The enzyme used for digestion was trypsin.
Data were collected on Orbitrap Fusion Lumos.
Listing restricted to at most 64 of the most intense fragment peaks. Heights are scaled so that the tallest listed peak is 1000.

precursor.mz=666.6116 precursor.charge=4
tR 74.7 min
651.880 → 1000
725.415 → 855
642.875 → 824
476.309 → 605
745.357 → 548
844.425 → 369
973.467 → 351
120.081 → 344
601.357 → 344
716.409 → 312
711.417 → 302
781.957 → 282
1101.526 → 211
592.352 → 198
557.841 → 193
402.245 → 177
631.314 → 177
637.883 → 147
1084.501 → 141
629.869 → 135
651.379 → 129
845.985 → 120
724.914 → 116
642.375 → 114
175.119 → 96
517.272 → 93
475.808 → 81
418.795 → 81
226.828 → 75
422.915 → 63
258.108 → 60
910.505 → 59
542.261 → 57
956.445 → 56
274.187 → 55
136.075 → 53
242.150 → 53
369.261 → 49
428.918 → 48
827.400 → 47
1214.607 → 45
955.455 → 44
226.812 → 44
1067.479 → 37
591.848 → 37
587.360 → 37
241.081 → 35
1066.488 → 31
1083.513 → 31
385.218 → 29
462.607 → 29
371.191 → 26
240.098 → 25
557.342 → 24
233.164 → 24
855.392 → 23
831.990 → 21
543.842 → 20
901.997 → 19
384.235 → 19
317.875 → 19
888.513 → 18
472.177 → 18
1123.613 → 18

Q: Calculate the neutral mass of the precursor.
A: That works out to 2662.417 Da: (m/z − 1.00728) × 4.

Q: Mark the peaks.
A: y1 at 175.12 | y2 at 274.19 | y3 at 402.25 | y4 at 517.27 | y5 at 631.31 | y6 at 745.36 | y7 at 844.43 | y8 at 973.47 | y9 at 1101.53 | y10 at 1214.61 | b1^2 at 369.26 | b2^2 at 418.80 | b3^2 at 476.31 | b4^2 at 557.84 | b5^2 at 601.36 | b6^2 at 651.88 | b7^2 at 725.42 | b8^2 at 781.96 | b9^2 at 845.99 | b10^2 at 910.51 | y3-H2O at 384.24 | y3-NH3 at 385.22 | y7-NH3 at 827.40 | y8-H2O at 955.46 | y8-NH3 at 956.45 | y9-H2O at 1083.51 | y9-NH3 at 1084.50 | y9-H2O^2 at 542.26 | b5-H2O^2 at 592.35 | b6-H2O^2 at 642.88 | b7-H2O^2 at 716.41 | b10-NH3^2 at 902.00 | int. QE-H2O at 240.10 | int. LQ at 242.15 | int. QE at 258.11 | int. LQE at 371.19 | int. NNDQ at 472.18 | imm(F) at 120.08 | imm(Y) at 136.08

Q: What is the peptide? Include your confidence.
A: [+304.2071]-K[+304.2071]VDYSTFLQEVNNDQVR, probability 0.99

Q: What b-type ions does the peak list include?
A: b1, b2, b3, b4, b5, b6, b7, b8, b9 and b10.

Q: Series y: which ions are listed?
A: y1, y2, y3, y4, y5, y6, y7, y8, y9 and y10.

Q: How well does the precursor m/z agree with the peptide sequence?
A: Error in ppm: -1.5 (calculated m/z 666.6126).